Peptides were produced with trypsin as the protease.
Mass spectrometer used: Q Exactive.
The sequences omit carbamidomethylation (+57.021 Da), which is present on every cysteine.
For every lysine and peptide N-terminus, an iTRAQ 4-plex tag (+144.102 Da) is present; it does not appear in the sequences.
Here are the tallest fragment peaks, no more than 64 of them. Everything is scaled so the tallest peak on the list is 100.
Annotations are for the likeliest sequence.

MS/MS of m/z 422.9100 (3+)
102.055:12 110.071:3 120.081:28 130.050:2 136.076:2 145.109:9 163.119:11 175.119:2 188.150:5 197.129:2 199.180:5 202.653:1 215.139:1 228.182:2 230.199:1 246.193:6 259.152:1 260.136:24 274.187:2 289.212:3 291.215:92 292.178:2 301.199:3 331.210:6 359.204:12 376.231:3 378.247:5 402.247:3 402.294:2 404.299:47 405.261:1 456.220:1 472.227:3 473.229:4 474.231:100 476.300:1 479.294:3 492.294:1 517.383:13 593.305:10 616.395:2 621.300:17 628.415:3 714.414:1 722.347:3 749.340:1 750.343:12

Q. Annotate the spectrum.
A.
mz,ion
291.215,y(1) +K
404.299,y(2) +I
202.653,y(2)^2
517.383,y(3) +L
260.136,b(1) +D
359.204,b(2) +V
474.231,b(3) +D
621.300,b(4) +F
750.343,b(5) +E
274.187,y(1)-NH3
628.415,y(4)-H2O
456.220,b(3)-H2O
331.210,a(2)
593.305,a(4)
722.347,a(5)
102.055,immonium E
120.081,immonium F
145.109,cleaved tag

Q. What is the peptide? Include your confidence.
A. DVDFELIK (almost certain)

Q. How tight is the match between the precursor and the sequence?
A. The theoretical m/z is 422.9110, which gives an error of -2.3 ppm.